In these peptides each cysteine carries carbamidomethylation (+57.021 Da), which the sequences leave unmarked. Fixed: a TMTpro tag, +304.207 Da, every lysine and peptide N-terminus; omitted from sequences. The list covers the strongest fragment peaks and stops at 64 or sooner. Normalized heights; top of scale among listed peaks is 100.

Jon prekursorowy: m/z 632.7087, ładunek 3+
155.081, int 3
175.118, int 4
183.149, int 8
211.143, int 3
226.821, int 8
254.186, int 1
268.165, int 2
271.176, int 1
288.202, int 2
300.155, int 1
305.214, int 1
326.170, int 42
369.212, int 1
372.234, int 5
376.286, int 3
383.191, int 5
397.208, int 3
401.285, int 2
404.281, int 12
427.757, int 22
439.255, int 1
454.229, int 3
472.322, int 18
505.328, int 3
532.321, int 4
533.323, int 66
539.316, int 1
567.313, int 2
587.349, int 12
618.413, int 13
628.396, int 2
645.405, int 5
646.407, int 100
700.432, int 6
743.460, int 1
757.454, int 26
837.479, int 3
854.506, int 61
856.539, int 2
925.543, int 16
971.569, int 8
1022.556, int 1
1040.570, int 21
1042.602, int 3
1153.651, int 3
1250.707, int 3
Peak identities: 175.118 y1 +R | 288.202 y2 +L | 401.285 y3 +L | 472.322 y4 +A | 587.349 y5 +D | 700.432 y6 +I | 757.454 y7 +G | 854.506 y8 +P | 427.757 y8^2+ | 925.543 y9 +A | 1040.570 y10 +D | 1153.651 y11 +I | 1250.707 y12 +P | 404.281 b1 +V | 533.323 b2 +E | 646.407 b3 +I | 743.460 b4 +P | 856.539 b5 +I | 971.569 b6 +D | 1042.602 b7 +A | 271.176 y2-17 | 837.479 y8-17 | 1022.556 y10-18 | 628.396 b3-18 | 376.286 a1 | 505.328 a2 | 618.413 a3 | 155.081 internal PG | 183.149 internal IP-28 | 211.143 internal IP | 268.165 internal PGI | 300.155 internal IDA | 326.170 internal PID | 383.191 internal PGID | 397.208 internal PIDA | 439.255 internal IPID | 454.229 internal PGIDA | 567.313 internal PGIDAL | 305.214 tag ion
Candidates: {"VEIPIDAPGIDALLR": "almost certain, 99%"}
Formula: C80[13C]7H147N19[15N]2O25
Monoisotopic mass: 1895.1053 Da
Precursor mass error: -0.5 ppm
Cleavages seen: 14 of 14

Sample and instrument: For digestion, trypsin was used. The data come from Orbitrap Fusion Lumos.